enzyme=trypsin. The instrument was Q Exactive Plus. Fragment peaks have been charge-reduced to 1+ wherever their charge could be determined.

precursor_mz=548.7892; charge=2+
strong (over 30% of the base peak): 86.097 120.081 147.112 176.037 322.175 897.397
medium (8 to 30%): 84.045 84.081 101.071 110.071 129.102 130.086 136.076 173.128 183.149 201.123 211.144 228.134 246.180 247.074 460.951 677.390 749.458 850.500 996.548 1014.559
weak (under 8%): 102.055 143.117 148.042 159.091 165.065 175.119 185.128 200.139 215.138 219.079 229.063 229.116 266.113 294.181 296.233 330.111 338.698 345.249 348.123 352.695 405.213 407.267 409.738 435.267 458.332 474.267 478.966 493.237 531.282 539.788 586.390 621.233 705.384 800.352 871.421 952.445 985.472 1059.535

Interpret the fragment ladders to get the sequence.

With a charge of 2+, the precursor at m/z 548.7892 amounts to 1095.564 Da as a neutral molecule.

The y ladder begins at 19.018 (water plus a proton) and is read from the C-terminus:
y1 147.112: +128.094 = K
y2 246.180: +99.068 = V
y3 345.249: +99.069 = V
y4 458.332: +113.083 = L/I
y5 586.390: +128.058 = Q
y6 749.458: +163.068 = Y
y7 850.500: +101.042 = T
Gap between the last y ion and the whole peptide (MH+): 246.07 = maybe D + M; order not shown

b fragments, read from the N-terminus, starting with one proton (1.007):
b1 176.037: +175.030 = M(+15.99) with the terminal +27.99
b2 247.074: +71.037 = A
b3 348.123: +101.049 = T

Matched to (fo)-M(ox)ATYQIVVK, 1095.563 Da calc. The steps do not tell L from I, so the letters chosen there are not shown by the ladders.

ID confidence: 0.85
Labelled peaks: 84.05 Q-NH3 immonium, 84.08 K-NH3 immonium, 86.10 L/I immonium, 101.07 Q immonium, 129.10 y1-H2O, 130.09 y1-NH3, 136.08 Y immonium, 147.11 y1, 148.04 a1, 176.04 b1, 219.08 a2, 229.06 b2-H2O, 246.18 y2, 247.07 b2, 330.11 b3-H2O, 345.25 y3, 348.12 b3, 405.21 int. YQI, 458.33 y4, 539.79 precursor-H2O++, 586.39 y5, 621.23 b5-H2O, 749.46 y6, 850.50 y7